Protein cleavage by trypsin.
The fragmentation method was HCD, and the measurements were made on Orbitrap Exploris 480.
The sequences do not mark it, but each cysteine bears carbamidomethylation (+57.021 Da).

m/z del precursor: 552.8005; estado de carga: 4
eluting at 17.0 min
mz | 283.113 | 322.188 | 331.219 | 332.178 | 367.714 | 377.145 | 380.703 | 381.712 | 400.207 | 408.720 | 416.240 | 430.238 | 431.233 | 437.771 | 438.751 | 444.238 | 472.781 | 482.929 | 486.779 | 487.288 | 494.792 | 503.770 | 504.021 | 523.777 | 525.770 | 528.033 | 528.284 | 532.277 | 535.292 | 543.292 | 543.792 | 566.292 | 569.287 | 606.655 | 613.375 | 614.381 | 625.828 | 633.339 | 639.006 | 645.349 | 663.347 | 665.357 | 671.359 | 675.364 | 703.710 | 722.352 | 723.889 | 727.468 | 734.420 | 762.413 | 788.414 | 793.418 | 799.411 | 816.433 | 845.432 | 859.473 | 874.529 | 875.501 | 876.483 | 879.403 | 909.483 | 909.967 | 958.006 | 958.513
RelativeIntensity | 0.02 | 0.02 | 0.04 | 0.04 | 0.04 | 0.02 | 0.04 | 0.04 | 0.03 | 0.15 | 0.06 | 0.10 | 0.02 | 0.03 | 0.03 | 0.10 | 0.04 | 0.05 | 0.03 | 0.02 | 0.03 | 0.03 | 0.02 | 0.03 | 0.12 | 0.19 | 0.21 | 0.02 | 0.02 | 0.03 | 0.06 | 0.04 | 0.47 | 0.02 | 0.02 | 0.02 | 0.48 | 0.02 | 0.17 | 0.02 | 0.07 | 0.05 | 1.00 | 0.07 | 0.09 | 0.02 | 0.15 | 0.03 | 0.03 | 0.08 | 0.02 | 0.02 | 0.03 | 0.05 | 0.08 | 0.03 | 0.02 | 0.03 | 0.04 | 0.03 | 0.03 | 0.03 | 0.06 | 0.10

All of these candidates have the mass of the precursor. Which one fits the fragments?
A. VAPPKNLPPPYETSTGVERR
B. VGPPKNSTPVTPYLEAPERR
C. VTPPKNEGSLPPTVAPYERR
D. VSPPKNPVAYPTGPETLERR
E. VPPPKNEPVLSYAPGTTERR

E

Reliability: 0.99
Peak annotations:
- 331.219: y2
- 381.712: b7²⁺
- 400.207: y7-NH3²⁺
- 408.720: y7²⁺
- 430.238: b8²⁺
- 444.238: y8²⁺
- 482.929: y13³⁺
- 503.770: y18⁴⁺
- 504.021: y18⁴⁺+i
- 525.770: y9²⁺
- 528.033: y19⁴⁺
- 528.284: y19⁴⁺+i
- 566.292: int. PPKNE
- 569.287: y10²⁺
- 606.655: y16³⁺
- 625.828: y11²⁺
- 639.006: y17³⁺
- 663.347: int. PPPKNE
- 671.359: y18³⁺
- 675.364: y12²⁺
- 703.710: y19³⁺
- 723.889: y13²⁺
- 734.420: a7
- 762.413: b7
- 788.414: y14²⁺
- 799.411: y7-NH3
- 816.433: y7
- 845.432: y15²⁺
- 859.473: b8
- 909.483: y16²⁺
- 958.006: y17²⁺
- 958.513: y17²⁺+i